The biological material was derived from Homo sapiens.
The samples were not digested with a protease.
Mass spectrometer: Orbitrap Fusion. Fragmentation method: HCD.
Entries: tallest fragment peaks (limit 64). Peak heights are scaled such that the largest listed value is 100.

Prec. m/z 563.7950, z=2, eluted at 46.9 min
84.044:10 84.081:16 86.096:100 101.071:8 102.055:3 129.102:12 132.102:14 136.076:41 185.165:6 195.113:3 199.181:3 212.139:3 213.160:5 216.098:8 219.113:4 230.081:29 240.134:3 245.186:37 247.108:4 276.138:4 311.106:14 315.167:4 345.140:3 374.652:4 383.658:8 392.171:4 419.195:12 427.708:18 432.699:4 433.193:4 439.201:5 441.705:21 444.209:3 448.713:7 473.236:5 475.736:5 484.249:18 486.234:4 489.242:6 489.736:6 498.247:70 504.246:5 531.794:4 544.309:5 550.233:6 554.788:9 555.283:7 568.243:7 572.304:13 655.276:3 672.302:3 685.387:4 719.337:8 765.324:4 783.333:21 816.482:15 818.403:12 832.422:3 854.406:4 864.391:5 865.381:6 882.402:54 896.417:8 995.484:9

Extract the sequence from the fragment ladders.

The precursor is at m/z 563.7950, its charge is 2+, and its neutral mass is 1125.575 Da.

With water plus a proton (19.018) as the starting point, the y ladder from the C-terminus reads:
y1 132.102: +113.084 = L/I
y2 245.186: +113.084 = L/I
y? 816.482: +571.296 = residues not identified by this step
The whole peptide (MH+) lies 310.10 above the last y ion, matching a gap that could be M(+15.99) + Y

With a proton (1.007) as the starting point, the b ladder from the N-terminus reads:
b2 311.106: +310.099 = a gap that could be M(+15.99) + Y
b3 439.201: +128.095 = K
b4 568.243: +129.042 = E
b5 655.276: +87.033 = S
b6 783.333: +128.057 = Q
b7 882.402: +99.069 = V
b8 995.484: +113.082 = L/I
The last b ion falls 113.09 short of MH+ minus water, which corresponds to L/I

These steps get as far as <gap 310.099>KESQVLL, leaving the gaps open. Each L may be isoleucine.

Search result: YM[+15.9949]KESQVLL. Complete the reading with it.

Gap 310.099 -> YM[+15.9949] (310.099)
Calculated mass 1125.574 Da; observed 1125.575 Da.

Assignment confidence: 99%
Interpreted peaks:
E-H2O immonium 84.044
K-NH3 immonium 84.081
L/I immonium 86.096
Q immonium 101.071
E immonium 102.055
y(1) 132.102
Y immonium 136.076
internal-VL-CO 185.165
internal-VL 213.160
internal-SQ 216.098
y(2) 245.186
b(2)-CH4SO 247.108
internal-M[+15.9949]K 276.138
b(2) 311.106
internal-SQV 315.167
internal-ESQ 345.140
b(6)-NH3 2+ 383.658
b(6) 2+ 392.171
b(7)-H2O 2+ 432.699
b(7)-NH3 2+ 433.193
b(3) 439.201
b(7) 2+ 441.705
internal-ESQV 444.209
internal-KESQ 473.236
b(8)-H2O 2+ 489.242
b(8)-NH3 2+ 489.736
b(8) 2+ 498.247
b(4)-CH4SO 504.246
prec-CH4SO 2+ 531.794
b(4)-H2O 550.233
prec-H2O 2+ 554.788
prec-NH3 2+ 555.283
b(4) 568.243
b(5) 655.276
b(6)-CH4SO 719.337
b(6)-H2O 765.324
b(6) 783.333
y(7) 816.482
b(7)-CH4SO 818.403
a(7) 854.406
b(7)-H2O 864.391
b(7)-NH3 865.381
b(7) 882.402
b(8) 995.484